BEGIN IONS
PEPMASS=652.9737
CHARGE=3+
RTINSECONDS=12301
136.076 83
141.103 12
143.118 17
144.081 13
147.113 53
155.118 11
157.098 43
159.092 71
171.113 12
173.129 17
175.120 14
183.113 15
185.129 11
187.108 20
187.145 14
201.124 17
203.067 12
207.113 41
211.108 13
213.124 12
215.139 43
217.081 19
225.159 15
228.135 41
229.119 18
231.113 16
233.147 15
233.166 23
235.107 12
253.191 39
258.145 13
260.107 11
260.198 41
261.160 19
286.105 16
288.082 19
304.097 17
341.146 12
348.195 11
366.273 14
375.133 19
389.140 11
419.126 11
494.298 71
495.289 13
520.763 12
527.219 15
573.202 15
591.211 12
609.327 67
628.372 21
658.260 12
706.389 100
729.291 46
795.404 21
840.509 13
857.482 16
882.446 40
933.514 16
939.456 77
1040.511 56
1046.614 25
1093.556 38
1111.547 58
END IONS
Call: GVTDDGMAVATGSWDSFLK
P(correct): 0.99
Modified residues: none; Explained intensity: 58%; Cleavages seen: 11 of 18; Order not shown by the fragments: G1-V2, D4-V9, S16-F17
Annotated peaks: 939.456 = y8; 494.298 = y4; 159.092 = W immonium; 609.327 = y5; 1111.547 = y10; 1040.511 = y9; 147.113 = y1; 729.291 = b8-H2O; 157.098 = b2; 207.113 = internal SF-CO; 260.198 = y2; 882.446 = y7; 233.166 = internal FL-CO; 795.404 = y6; 217.081 = internal TD; 375.133 = internal DGMA; 288.082 = internal DDG; 261.160 = internal FL; 143.118 = internal AV-CO; 173.129 = internal VT-CO; 201.124 = internal VT; 304.097 = internal DGM; 527.219 = b6-H2O; 183.113 = internal VT-H2O; 258.145 = b3; 658.260 = b7-H2O; 235.107 = internal SF; 203.067 = internal DS; 520.763 = y9²⁺; 171.113 = internal AV; 348.195 = internal SFL; 260.107 = internal GMA; 419.126 = internal DDGM

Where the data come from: Derived from Homo sapiens. The sample: material: colon mucosa biopsy (sigmoid); clinical group: ulcerative colitis (non-inflamed tissue); method: nanoLC C18, Q Exactive Plus, positive DDA, label-free. Fragmentation = HCD.